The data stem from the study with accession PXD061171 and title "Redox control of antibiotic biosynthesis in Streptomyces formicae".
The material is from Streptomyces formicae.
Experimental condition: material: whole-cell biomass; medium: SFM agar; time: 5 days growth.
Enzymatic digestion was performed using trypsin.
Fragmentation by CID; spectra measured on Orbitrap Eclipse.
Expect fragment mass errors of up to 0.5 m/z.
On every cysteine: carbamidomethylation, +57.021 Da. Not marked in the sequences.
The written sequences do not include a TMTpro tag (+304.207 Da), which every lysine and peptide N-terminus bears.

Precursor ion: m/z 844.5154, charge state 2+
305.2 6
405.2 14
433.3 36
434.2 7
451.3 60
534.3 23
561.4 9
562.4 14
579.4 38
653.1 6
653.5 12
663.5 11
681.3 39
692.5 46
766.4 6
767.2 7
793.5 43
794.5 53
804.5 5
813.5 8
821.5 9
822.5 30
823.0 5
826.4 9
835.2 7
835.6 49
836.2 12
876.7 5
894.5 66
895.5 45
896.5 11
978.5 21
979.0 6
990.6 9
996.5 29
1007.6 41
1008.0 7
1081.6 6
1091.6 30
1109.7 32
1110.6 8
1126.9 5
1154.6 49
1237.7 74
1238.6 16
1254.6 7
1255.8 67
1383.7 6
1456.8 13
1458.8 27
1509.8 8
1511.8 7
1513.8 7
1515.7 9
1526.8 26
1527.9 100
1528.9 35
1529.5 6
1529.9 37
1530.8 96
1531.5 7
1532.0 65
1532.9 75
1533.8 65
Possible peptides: {"QTFLTTLQK": 0.99}
Modified residues: only the fixed ones
Elemental formula: C65[13C]14H132N14[15N]4O21
Calculated mass: 1687.0166 Da
Peak identities: 405.2 = a1, 433.3 = b1, 434.2 = b1 13C, 451.3 = y1, 534.3 = b2, 561.4 = y2-18, 562.4 = y2-17, 579.4 = y2, 653.5 = a3, 663.5 = b3-18, 681.3 = b3, 692.5 = y3, 766.4 = a4, 793.5 = y4, 794.5 = b4, 835.6 = p-18^2+, 894.5 = y5, 978.5 = b6-18, 990.6 = y6-17, 996.5 = b6, 1007.6 = y6, 1081.6 = a7, 1091.6 = b7-18, 1109.7 = b7, 1110.6 = b7 13C, 1154.6 = y7, 1237.7 = b8, 1238.6 = b8 13C, 1255.8 = y8